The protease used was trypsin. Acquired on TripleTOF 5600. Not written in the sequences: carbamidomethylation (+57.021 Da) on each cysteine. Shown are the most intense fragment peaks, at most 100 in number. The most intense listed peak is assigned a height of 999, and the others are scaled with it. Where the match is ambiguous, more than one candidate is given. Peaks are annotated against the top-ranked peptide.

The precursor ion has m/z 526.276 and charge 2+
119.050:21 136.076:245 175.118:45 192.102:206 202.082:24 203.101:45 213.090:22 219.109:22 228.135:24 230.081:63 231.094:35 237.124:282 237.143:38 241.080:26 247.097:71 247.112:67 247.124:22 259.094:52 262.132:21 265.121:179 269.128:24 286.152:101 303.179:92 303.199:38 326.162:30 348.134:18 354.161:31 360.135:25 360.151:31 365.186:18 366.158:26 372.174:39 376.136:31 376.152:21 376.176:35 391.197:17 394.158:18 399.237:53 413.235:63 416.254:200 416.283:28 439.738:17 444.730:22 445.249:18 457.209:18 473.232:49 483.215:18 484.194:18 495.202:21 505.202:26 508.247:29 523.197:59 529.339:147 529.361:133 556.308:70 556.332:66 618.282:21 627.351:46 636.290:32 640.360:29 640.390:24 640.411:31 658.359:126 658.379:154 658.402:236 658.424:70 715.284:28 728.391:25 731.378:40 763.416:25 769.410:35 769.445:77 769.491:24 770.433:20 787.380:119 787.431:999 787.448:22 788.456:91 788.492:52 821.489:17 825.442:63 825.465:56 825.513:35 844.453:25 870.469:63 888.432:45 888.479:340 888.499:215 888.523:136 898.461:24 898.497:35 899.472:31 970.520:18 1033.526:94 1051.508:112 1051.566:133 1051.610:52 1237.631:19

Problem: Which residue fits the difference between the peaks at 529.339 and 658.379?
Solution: The spacing of 129.040 matches glutamate (E), whose residue mass is 129.043.

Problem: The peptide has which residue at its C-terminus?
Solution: Arginine (R)

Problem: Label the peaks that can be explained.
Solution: 175.12 = y1+, 303.18 = y2+, 416.25 = y3+, 529.34 = y4+, 658.38 = y5+, 787.43 = y6+, 888.48 = y7+, 265.12 = b2+, 394.16 = b3+, 523.20 = b4+, 636.29 = b5+, 286.15 = y2-NH3+, 399.24 = y3-NH3+, 640.39 = y5-H2O+, 769.41 = y6-H2O+, 870.47 = y7-H2O+, 247.11 = b2-H2O+, 376.15 = b3-H2O+, 505.20 = b4-H2O+, 618.28 = b5-H2O+, 237.12 = a2+, 366.16 = a3+, 495.20 = a4+, 203.10 = TE-CO internal, 231.09 = TE internal, 354.16 = EEI-H2O internal, 360.14 = TEE internal, 372.17 = EEI internal, 136.08 = imm(Y)

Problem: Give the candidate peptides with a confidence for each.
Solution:
1) YTEEIIQR (prob. 99%)

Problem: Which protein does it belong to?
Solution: Hemolymph clottable protein (C7M84_016267, A0A423SNP0), residues 216 to 223 (other genes whose proteins hold it: 1).